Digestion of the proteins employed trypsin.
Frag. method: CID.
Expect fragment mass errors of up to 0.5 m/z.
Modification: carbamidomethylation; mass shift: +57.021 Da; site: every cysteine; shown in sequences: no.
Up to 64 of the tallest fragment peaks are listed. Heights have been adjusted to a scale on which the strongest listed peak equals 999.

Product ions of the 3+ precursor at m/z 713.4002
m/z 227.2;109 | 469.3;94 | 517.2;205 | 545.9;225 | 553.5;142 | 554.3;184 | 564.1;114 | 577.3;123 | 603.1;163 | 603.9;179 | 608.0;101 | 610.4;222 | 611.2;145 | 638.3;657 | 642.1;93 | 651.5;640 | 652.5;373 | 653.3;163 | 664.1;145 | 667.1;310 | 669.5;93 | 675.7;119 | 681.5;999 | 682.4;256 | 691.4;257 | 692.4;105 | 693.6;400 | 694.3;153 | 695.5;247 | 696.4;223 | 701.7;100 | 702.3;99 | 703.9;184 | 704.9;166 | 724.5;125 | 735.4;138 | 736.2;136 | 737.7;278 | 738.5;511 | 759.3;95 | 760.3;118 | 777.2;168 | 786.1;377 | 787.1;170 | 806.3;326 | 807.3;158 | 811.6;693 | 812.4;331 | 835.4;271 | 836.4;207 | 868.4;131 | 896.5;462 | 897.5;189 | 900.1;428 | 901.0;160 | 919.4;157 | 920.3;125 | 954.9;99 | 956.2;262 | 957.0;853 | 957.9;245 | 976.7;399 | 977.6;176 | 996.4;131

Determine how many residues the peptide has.
19 amino acid residues.

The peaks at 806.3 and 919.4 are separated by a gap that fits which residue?
They sit 113.1 apart, and that matches leucine or isoleucine (L/I) (residue mass 113.1).

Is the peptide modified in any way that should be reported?
No, none.

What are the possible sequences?
LLLEVTGHKDLLDGNPYLK (confidence 0.99)

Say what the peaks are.
227.2 (b2); 469.3 (b4); 517.2 (y9^2+); 610.4 (b11^2+); 638.3 (y11^2+ or y17^3+); 667.1 (b12^2+); 669.5 (b6); 691.4 (y6); 692.4 (y6 13C); 724.5 (b13^2+); 735.4 (y13^2+); 786.1 (y14^2+); 806.3 (y7); 807.3 (y7 13C); 835.4 (y15^2+ or a8); 900.1 (y16^2+); 919.4 (y8); 957.0 (y17^2+)

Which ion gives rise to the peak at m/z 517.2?
Ion: y9^2+. m/z: 517.2. Corresponds to the last 9 residues (LLDGNPYLK), charge 2+.

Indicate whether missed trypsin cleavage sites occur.
Uncut after K9; total 1.

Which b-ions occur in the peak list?
b2, b4, b6, b11, b12 and b13.